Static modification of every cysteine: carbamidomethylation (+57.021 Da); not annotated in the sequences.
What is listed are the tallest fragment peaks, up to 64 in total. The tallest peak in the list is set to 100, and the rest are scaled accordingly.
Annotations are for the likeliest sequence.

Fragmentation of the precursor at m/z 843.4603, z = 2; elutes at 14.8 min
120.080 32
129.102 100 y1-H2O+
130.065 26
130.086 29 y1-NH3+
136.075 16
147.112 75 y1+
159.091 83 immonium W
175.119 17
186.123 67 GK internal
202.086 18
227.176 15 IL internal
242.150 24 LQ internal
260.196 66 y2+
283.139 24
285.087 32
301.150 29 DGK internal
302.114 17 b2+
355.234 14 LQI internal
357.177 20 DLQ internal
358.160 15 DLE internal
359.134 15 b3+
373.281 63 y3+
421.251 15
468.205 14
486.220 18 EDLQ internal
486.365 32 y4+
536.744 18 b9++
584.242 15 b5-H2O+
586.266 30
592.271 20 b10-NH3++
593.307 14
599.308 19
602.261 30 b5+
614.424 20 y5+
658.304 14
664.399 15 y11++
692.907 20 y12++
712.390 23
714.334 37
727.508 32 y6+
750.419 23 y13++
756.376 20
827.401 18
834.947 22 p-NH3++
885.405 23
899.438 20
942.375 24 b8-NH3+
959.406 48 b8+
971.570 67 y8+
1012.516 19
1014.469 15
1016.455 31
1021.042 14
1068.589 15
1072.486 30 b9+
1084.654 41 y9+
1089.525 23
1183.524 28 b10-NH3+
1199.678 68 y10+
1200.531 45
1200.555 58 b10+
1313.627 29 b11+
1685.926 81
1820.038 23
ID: WDGKDLEDLQILIK
How sure: 0.99
Alternatives: nothing close
Mods: none | Formula: C77H124N18O24 | Calculated monoisotopic mass: 1684.9036 Da | Precursor mass error: +1.5 ppm | Matched intensity: 65% | Bonds covered: 12 of 13 | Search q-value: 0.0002 | Observed mass: 1684.906 Da | Order not fixed by the main ion series: E7-D8

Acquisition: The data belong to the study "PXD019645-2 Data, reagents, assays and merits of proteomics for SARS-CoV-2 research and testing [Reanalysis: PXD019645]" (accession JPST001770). For digestion, trypsin was used. Which instrument? Orbitrap Fusion Lumos.